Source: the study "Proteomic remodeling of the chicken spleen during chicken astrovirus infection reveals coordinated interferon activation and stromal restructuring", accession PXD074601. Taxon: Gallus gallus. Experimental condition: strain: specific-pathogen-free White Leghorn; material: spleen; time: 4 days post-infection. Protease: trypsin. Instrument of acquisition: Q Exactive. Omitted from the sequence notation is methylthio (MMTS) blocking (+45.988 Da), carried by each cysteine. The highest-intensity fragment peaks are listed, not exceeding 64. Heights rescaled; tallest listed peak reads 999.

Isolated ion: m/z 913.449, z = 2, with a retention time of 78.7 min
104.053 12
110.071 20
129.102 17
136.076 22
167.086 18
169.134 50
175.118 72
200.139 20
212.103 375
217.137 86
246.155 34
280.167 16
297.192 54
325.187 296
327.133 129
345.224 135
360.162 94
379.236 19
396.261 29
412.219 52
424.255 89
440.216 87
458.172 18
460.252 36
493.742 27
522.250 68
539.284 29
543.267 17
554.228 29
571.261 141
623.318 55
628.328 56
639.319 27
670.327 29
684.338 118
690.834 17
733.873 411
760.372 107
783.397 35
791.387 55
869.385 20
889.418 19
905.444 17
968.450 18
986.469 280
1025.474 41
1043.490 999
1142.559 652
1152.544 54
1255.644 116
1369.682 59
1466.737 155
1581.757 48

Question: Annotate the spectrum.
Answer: 1043.49 -> y9 | 1142.56 -> y10 | 733.87 -> y13^2 | 212.10 -> internal PN | 325.19 -> internal PNI | 986.47 -> y8 | 1466.74 -> y13 | 571.26 -> b5 | 345.22 -> y3 | 684.34 -> b6 | 1255.64 -> y11 | 760.37 -> y6 | 360.16 -> b3 | 424.26 -> internal PNIV | 440.22 -> internal DPNI | 217.14 -> a2 | 175.12 -> y1 | 522.25 -> y9^2 | 1369.68 -> y12 | 628.33 -> y11^2 | 623.32 -> y5 | 791.39 -> y14^2 | 1581.76 -> y14 | 1025.47 -> y9-18 | 460.25 -> y4 | 246.16 -> y2 | 554.23 -> b5-17 | 493.74 -> y8^2 | 136.08 -> Imm-Y | 110.07 -> Imm-H | 889.42 -> y7 | 458.17 -> internal MDPN | 968.45 -> y8-18 | 104.05 -> Imm-M

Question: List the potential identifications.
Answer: IMDPNIVGPEHYDVAR - 99%

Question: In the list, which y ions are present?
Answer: y1, y2, y3, y4, y5, y6, y7, y8, y9, y10, y11, y12, y13 and y14.

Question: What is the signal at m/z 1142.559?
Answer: m/z 1142.559 is assigned as y10, that is, the last 10 residues (VGPEHYDVAR), charge 1+.